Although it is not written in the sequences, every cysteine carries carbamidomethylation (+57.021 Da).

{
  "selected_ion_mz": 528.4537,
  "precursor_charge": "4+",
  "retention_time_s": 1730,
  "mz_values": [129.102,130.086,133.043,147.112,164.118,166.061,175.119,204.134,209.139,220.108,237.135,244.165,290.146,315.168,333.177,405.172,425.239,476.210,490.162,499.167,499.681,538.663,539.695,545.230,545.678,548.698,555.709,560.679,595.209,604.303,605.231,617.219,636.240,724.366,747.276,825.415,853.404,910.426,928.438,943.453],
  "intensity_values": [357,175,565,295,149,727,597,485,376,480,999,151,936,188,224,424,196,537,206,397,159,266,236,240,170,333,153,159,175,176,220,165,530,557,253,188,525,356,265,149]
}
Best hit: VHTECCHGDLLECADDR and an aluminium ion in place of three protons (+23.958 Da), position not fixed by the fragments (high)
Protein match: Albumin (ALB, P02768); Protein's organism: Homo sapiens; Observed mass: 2109.786 Da
Identified fragments:
y1: 175.119
y2: 290.146
y3: 405.172
y4: 476.210
y5: 636.240
b2: 237.135
b9++: 548.698
b9-H2O++: 539.695
a2: 209.139
C(cam) immonium: 133.043

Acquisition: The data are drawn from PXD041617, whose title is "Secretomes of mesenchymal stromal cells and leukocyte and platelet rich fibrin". The sample derives from Homo sapiens. Recorded for this sample: material: L-PRF conditioned medium; extract: conditioned medium, 3 kDa ultrafiltration. The proteins had been digested by trypsin. Spectra were acquired by HCD fragmentation; the instrument was LTQ Orbitrap Elite.